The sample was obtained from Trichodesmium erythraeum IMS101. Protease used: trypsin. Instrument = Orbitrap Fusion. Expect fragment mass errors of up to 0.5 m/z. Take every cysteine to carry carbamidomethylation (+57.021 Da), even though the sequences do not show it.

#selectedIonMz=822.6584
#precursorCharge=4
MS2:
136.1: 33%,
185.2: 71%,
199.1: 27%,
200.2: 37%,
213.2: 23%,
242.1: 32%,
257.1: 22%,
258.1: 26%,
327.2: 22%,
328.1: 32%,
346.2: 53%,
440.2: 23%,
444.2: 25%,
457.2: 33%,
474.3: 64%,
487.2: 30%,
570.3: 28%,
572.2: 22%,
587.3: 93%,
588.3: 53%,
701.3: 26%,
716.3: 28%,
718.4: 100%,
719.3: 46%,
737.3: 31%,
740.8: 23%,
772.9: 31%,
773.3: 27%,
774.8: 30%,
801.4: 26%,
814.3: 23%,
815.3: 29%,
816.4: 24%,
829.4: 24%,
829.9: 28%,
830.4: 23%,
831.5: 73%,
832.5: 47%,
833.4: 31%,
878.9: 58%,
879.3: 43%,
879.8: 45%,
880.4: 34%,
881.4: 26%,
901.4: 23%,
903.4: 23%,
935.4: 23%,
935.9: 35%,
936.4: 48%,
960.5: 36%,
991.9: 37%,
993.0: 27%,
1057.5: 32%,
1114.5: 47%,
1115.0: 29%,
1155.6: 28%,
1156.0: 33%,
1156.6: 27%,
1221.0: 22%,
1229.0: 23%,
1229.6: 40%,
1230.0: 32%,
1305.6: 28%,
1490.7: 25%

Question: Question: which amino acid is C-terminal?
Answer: Lysine, symbol K.

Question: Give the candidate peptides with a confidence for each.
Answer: IVNLCHSM(+15.99)GLSVYHEIIEDTELMLQAQK
Reliability: 0.99

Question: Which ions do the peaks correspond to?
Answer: immonium Y 136.1, a2 185.2, b2 213.2, y2-H2O 257.1, y2-NH3 258.1, b3 327.2, y3-H2O 328.1, y3 346.2, b4 440.2, y4-NH3 457.2, y4 474.3, y5-NH3 570.3, a5 572.2, y5 587.3, y6-NH3 701.3, y6 718.4, y6 iso1 719.3, b6 737.3, y20^3 773.3, b14^2 or y7-NH3 814.3, y7 831.5, y7 iso1 832.5, b15^2 878.9, b23^3 901.4, b16^2 935.9, y8 960.5, b17^2 991.9, b19^2 1114.5, b20-H2O^2 1155.6, b21^2 1229.6, y11 1305.6, b13 1490.7